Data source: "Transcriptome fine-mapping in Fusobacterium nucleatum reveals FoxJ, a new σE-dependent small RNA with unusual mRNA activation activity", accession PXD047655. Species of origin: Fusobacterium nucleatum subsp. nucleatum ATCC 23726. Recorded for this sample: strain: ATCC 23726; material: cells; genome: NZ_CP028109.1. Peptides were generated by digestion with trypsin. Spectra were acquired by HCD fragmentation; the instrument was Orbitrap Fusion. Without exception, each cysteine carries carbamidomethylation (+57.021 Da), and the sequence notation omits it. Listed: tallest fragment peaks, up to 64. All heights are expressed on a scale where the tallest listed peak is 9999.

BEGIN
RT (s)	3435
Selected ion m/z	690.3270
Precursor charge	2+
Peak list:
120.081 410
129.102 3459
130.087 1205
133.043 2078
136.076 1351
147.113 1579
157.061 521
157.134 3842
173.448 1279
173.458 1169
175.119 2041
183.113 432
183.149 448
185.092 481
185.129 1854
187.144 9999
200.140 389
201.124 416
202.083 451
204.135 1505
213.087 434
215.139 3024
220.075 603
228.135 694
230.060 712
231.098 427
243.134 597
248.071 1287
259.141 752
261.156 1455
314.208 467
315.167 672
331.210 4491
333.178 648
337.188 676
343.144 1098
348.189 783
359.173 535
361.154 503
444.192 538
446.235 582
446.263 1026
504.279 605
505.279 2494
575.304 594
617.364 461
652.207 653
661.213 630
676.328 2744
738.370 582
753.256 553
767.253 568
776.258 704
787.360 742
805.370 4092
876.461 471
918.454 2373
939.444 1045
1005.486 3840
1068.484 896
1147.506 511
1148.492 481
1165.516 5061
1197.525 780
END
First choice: TICSIETEN(deam)GVR (prob. 0.99)
Share of listed intensity explained: 56%
Backbone bonds with an ion: 8 of 11
Organism: Fusobacterium nucleatum
Measured neutral mass: 1378.639 Da
Explained peaks: imm(C(cam)) = 133.043; y1 = 175.119; int(SI-H2O) = 183.113; a2 = 187.144; int(SI) = 201.124; int(ET-H2O) = 213.087; b2 = 215.139; int(CS-CO) = 220.075; int(CS-H2O) = 230.060; int(ET) = 231.098; int(IE) = 243.134; int(CS) = 248.071; y3 = 331.210; int(ICS-H2O) = 343.144; int(ICS) = 361.154; b4-H2O = 444.192; y4 = 446.235; y6 = 676.328; b7-H2O = 787.360; b7 = 805.370; y8 = 918.454; y9 = 1005.486; y10-H2O = 1147.506; y10-NH3 = 1148.492; y10 = 1165.516